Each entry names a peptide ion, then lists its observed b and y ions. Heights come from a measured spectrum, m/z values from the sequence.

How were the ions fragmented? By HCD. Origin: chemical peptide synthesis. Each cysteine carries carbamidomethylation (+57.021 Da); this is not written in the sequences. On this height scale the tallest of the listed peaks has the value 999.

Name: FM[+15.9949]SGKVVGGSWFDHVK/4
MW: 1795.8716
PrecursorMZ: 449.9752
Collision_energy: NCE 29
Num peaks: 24
147.113 999 y1
192.124 96 y3++
246.181 136 y2
295.111 180 b2
333.668 68 b6++
382.143 60 b3
383.240 234 y3
410.880 593 y11+++
416.211 160 y6++
459.727 160 y7++
488.238 108 y8++
498.267 558 y4
501.597 237 y14+++
516.749 539 y9++
550.608 101 y15+++
550.929 157 b15+++
566.283 304 y10++
645.336 654 y5
666.328 209 b6
708.375 72 y13++
831.415 196 y6
918.447 53 y7
966.471 102 b10
1032.490 148 y9

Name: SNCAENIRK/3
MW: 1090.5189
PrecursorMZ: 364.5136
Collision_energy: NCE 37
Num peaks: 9
147.113 311 y1
202.082 311 b2
265.674 117 y4++
303.214 376 y2
365.714 105 y6++
416.298 402 y3
530.341 999 y4
659.383 955 y5
730.421 569 y6

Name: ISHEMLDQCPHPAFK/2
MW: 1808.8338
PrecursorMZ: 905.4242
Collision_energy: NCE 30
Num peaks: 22
147.113 66 y1
294.181 83 y2
338.182 296 b3
462.271 788 y4
467.225 432 b4
598.265 343 b5
696.383 195 y6
711.349 158 b6
758.837 81 b13++
805.366 999 y13++
826.376 223 b7
832.371 242 b14++
848.882 495 y14++
856.413 99 y7
954.435 112 b8
984.472 192 y8
1099.499 399 y9
1114.466 111 b9
1212.583 374 y10
1343.624 443 y11
1348.577 312 b11
1472.666 281 y12